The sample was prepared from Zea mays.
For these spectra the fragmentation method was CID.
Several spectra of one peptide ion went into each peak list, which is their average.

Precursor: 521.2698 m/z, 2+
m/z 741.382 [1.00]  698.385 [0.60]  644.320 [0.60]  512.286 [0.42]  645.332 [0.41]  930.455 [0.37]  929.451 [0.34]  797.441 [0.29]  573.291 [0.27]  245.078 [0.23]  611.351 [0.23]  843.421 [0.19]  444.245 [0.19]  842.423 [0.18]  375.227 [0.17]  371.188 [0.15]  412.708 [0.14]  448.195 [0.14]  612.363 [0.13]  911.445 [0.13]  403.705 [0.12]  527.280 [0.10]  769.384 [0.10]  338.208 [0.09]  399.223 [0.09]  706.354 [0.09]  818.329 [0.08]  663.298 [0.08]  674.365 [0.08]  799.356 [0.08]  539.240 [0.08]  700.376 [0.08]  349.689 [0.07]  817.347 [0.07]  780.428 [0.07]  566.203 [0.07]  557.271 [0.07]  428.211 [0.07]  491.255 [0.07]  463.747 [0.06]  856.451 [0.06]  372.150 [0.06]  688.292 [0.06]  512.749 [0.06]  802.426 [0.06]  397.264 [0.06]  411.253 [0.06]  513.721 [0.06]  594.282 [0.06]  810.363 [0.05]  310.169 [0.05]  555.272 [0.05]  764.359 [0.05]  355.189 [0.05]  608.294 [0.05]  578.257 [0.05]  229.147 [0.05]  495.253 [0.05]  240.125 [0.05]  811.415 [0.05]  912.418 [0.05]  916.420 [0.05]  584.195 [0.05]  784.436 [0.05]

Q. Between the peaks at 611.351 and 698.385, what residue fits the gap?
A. Gap: 87.034 | Match: serine (S) | Residue mass: 87.032

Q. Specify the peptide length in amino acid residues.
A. 9 residues in total.

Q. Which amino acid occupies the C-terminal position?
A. Arginine, symbol R.

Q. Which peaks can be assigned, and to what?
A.
mz,ion
375.227,y3
512.286,y4
611.351,y5
698.385,y6
349.689,y6^2
797.441,y7
399.223,y7^2
463.747,y8^2
245.078,b2
495.253,y4-17
780.428,y7-17
512.749,prec-17^2
612.363,y5 isotope

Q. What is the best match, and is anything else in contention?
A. DEVSVHSIR [very strong]

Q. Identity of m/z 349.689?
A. m/z 349.689 is identified as y6^2, representing the last 6 residues (SVHSIR), charge 2+.

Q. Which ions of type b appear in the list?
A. b2.

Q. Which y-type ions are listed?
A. y3, y4, y5, y6, y7 and y8.